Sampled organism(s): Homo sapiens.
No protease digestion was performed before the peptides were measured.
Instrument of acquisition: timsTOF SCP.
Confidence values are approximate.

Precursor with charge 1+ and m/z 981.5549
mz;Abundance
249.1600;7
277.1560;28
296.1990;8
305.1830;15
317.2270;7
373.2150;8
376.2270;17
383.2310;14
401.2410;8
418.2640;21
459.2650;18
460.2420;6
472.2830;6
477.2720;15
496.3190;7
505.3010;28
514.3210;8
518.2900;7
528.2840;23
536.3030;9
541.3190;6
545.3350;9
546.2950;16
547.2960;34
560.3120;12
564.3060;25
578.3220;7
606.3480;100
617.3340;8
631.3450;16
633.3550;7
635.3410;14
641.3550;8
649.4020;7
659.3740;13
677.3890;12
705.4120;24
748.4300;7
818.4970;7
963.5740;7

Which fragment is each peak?
mz,ion
249.1600,a2
277.1560,b2
305.1830,y3
373.2150,internal TSLA
376.2270,b3
401.2410,y4-17
418.2640,y4
459.2650,b4-18
477.2720,b4
505.3010,y5
536.3030,a5
546.2950,b5-18
564.3060,b5
606.3480,y6
649.4020,a6
659.3740,b6-18
677.3890,b6
705.4120,y7
748.4300,b7
818.4970,y8

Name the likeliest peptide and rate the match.
YLVTSLASK (confidence 0.90)

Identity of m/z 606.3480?
That peak, m/z 606.3480, is y6: the last 6 residues (TSLASK), charge 1+.

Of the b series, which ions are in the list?
b2, b3, b4, b5, b6 and b7.

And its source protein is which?
Exportin-2 (CSE1L, P55060), residues 432 to 440.